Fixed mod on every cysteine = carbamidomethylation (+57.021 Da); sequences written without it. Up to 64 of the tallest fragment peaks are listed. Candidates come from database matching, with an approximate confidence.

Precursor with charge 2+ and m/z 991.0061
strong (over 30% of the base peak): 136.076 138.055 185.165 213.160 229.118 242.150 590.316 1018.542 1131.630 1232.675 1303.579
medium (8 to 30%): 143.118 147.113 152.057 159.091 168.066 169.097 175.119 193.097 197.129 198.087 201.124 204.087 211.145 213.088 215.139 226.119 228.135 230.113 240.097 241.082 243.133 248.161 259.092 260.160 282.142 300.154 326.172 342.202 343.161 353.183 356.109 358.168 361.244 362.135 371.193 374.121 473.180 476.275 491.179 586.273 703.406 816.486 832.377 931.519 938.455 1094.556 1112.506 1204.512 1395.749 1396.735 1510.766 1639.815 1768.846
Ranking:
* IVEEDYTLSDILNDITK | near certain
PTMs: none | Mass error: +1.9 ppm | Share of listed intensity explained: 65% | Backbone bonds with an ion: 15 of 16 | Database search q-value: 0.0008
Peak annotations: Y immonium at 136.076 | y1 at 147.113 | a2 at 185.165 | internal-TL-H2O at 197.129 | internal-LS at 201.124 | b2 at 213.160 | internal-TL at 215.139 | internal-LN at 228.135 | internal-VE at 229.118 | internal-EE-H2O at 241.082 | y2 at 248.161 | internal-EE at 259.092 | b3 at 342.202 | internal-LND at 343.161 | internal-EED-H2O at 356.109 | y3 at 361.244 | internal-EED at 374.121 | y4 at 476.275 | b5 at 586.273 | y5 at 590.316 | y6 at 703.406 | y7 at 816.486 | b7-H2O at 832.377 | y8 at 931.519 | y9 at 1018.542 | y10 at 1131.630 | y11 at 1232.675 | y12 at 1395.749 | y13 at 1510.766 | y14 at 1639.815 | y15 at 1768.846

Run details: Species of origin: Mus musculus. Islets (~100 per mouse) lysed in RIPA, ethanol-precipitated, reduced/alkylated (TCEP/CAA), trypsin digested; nanoLC on 50 cm C18 column, 180 min gradient, Q Exactive Plus, top-10 data-dependent HCD, triplicate injections. Experimental condition: strain: NOD; material: pancreatic islets. Proteolysis: trypsin. Where isotope peaks gave a fragment's charge, it was converted to its singly charged m/z.